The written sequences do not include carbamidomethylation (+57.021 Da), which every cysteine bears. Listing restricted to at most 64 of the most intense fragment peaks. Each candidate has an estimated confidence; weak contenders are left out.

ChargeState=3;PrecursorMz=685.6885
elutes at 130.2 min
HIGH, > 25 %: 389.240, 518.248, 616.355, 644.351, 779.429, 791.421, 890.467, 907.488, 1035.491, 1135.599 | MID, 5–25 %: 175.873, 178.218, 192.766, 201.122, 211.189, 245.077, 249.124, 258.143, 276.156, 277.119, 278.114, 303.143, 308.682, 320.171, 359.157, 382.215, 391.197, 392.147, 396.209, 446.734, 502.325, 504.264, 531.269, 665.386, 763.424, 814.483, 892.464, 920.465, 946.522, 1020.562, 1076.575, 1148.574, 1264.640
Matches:
  YRGPGIFEDLQNYILEK [0.99]
Theoretical neutral mass: 2054.0473 Da | Precursor error: -1.8 ppm | Share of listed intensity explained: 81% | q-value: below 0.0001 | Organism: Homo sapiens | Precursor neutral mass: 2054.044 Da
Marked peaks: 644.35 is b6, 1035.49 is b9, 779.43 is y6, 907.49 is y7, 389.24 is y3, 791.42 is b7, 616.36 is a6, 518.25 is b9²⁺, 1135.60 is y9, 502.33 is y4, 277.12 is int. FE, 531.27 is b5, 1148.57 is b10, 392.15 is int. FED, 665.39 is y5, 1264.64 is y10, 276.16 is y2, 763.42 is a7, 258.14 is y2-H2O, 920.47 is b8, 892.46 is a8, 391.20 is int. NYI, 249.12 is int. FE-CO, 396.21 is b7²⁺, 320.17 is b2, 303.14 is b2-NH3, 278.11 is int. NY, 245.08 is int. ED

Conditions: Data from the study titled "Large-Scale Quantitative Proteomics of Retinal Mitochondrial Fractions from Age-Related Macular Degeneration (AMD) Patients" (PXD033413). The sample was sourced from Homo sapiens. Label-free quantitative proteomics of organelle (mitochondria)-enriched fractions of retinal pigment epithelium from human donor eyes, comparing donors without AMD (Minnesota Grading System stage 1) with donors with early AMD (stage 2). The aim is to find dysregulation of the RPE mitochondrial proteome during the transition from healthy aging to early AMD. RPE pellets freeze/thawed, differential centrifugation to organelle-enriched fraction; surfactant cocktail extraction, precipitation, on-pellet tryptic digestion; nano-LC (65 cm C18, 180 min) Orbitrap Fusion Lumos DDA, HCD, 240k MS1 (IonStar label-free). The sample: material: retinal pigment epithelium, organelle-enriched fraction; clinical group: no AMD (Minnesota Grading System stage 1). The protease here was trypsin. For these measurements the instrument was Orbitrap Fusion Lumos.